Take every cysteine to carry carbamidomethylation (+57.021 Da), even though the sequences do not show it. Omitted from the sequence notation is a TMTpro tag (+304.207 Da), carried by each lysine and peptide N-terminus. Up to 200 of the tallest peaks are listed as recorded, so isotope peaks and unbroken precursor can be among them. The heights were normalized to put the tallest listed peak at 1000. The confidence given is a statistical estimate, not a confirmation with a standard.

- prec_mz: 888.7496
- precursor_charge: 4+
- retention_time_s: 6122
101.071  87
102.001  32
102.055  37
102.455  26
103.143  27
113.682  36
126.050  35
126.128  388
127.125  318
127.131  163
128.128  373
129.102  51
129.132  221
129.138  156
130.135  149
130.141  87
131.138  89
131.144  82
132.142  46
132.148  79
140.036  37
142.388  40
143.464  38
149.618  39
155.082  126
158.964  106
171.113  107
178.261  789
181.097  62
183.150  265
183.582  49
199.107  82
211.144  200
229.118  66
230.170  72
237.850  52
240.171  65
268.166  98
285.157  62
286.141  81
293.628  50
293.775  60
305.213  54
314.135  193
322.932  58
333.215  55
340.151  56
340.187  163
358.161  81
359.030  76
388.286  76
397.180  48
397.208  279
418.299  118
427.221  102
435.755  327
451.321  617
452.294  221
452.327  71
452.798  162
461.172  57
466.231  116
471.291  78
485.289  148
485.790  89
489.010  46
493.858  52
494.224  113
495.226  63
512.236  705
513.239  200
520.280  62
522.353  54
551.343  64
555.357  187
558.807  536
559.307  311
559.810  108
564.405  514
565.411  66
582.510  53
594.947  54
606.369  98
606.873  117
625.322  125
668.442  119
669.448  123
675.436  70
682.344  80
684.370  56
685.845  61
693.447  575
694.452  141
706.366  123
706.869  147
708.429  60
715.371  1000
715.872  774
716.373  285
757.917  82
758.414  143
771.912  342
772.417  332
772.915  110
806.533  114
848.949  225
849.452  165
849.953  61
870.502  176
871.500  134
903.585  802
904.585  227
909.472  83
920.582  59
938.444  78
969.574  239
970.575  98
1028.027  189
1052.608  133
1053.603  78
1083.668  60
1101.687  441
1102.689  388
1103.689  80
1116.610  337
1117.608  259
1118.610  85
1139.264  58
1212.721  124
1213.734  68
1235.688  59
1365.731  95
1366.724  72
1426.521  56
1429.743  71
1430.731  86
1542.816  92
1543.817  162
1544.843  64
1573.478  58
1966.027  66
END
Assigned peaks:
y1 451.321
y2 564.405
y3 693.447
y4 806.533
y5 903.585
y5++ 452.294
y7 1101.687
y7++ 551.343
b1 418.299
b2 555.357
b3 668.442
b5 870.502
b5++ 435.755
b6 969.574
b6++ 485.289
b7 1116.610
b7++ 558.807
b10 1429.743
b10++ 715.371
b11 1542.816
b11++ 771.912
b13++ 848.949
y3-H2O 675.436
y7-H2O 1083.668
y8-NH3 1212.721
y8-H2O++ 606.369
b7-CH4SO 1052.608
b10-CH4SO 1365.731
b10-H2O++ 706.366
PG internal 155.082
GL internal 171.113
PT-H2O internal 181.097
LP-CO internal 183.150
PT internal 199.107
LP internal 211.144
DL internal 229.118
LPG internal 268.166
GVQ internal 285.157
DLG internal 286.141
PTD internal 314.135
LED-H2O internal 340.151
PLE internal 340.187
LED internal 358.161
PGLE internal 397.208
PTDL internal 427.221
M[Oxidation]PTD internal 461.172
PGLED internal 512.236
PGLEDL internal 625.322
Q immonium 101.071
E immonium 102.055
cleaved tag 305.213
reporter ion 126.128
reporter ion 127.125
reporter ion 127.131
reporter ion 128.128
reporter ion 129.132
reporter ion 129.138
reporter ion 130.135
reporter ion 130.141
reporter ion 131.138
reporter ion 131.144
reporter ion 132.142
reporter ion 132.148
y1 iso1 452.327
y5++ iso1 452.798
b6++ iso1 485.790
PGLED internal iso1 513.239
b7++ iso1 559.307
b7++ iso2 559.810
y2 iso1 565.411
y8-H2O++ iso1 606.873
y3 iso1 694.452
b10-H2O++ iso1 706.869
b10++ iso1 715.872
b10++ iso2 716.373
b11++ iso1 772.417
b11++ iso2 772.915
b13++ iso1 849.452
b13++ iso2 849.953
b5 iso1 871.500
y5 iso1 904.585
b6 iso1 970.575
b7-CH4SO iso1 1053.603
y7 iso1 1102.689
y7 iso2 1103.689
b7 iso1 1117.608
b7 iso2 1118.610
y8-NH3 iso1 1213.734
b10-CH4SO iso1 1366.724
b11 iso1 1543.817
Proposed peptide: IHISDVM[Oxidation]PTDLPGLEDLGVQPTPLELK (confidence 0.99)
Formula: C147[13C]14H265N33[15N]4O49S | Monoisotopic mass: 3550.9454 Da | Precursor error: +6.7 ppm | Intensity explained: 82% | Cleavages seen: 15 of 26 | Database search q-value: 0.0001 | Residues whose order the peaks leave open: S4-D5, P8-D10, P12-G13, L14-Q20, P21-T22

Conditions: Species sampled: Mus musculus. Proteins were cut into peptides with trypsin. The spectra come from Orbitrap Fusion Lumos, and fragmentation was by HCD.